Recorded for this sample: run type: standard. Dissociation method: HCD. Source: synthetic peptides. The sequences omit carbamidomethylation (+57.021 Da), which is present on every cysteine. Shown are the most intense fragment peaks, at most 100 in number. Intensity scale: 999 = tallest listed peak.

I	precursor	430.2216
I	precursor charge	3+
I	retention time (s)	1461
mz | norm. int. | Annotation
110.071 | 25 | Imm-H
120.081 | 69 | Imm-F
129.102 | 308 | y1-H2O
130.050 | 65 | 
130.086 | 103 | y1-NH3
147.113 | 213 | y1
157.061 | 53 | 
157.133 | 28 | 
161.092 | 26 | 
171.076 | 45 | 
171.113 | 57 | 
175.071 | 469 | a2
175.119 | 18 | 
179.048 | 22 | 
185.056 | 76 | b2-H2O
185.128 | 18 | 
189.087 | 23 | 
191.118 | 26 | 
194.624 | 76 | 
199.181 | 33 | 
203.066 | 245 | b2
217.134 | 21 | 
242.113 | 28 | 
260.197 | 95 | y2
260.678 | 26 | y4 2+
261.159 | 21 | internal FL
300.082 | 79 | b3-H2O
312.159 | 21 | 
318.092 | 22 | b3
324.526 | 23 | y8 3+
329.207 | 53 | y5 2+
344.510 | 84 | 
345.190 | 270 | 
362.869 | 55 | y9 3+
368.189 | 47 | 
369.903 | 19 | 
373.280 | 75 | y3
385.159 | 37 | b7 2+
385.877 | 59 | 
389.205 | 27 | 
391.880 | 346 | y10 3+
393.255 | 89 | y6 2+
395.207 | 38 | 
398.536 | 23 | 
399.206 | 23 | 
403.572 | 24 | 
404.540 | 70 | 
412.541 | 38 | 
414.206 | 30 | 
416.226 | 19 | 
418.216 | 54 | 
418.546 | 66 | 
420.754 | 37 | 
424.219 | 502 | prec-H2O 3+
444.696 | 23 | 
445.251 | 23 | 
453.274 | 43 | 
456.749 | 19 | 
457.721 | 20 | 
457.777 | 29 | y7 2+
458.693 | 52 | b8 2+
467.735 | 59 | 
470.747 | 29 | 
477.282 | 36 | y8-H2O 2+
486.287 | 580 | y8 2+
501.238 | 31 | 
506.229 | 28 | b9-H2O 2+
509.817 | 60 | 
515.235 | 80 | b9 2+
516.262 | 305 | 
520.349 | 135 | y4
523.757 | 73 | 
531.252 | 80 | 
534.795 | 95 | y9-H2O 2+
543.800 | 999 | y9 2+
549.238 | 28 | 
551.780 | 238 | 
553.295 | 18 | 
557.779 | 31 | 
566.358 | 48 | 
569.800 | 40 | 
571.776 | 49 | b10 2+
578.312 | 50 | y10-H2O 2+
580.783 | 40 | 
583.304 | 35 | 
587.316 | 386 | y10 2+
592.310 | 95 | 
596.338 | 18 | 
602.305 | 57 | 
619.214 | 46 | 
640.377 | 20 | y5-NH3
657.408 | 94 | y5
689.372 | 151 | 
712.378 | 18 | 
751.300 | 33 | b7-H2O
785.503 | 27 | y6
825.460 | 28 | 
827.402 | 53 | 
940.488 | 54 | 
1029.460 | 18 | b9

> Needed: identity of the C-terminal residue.
K, lysine.

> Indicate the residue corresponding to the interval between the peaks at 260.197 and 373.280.
The residue mass of leucine or isoleucine (L/I) is 113.084, which matches the gap of 113.083.

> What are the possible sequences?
{"DSDGEKHFLIK": "99%"}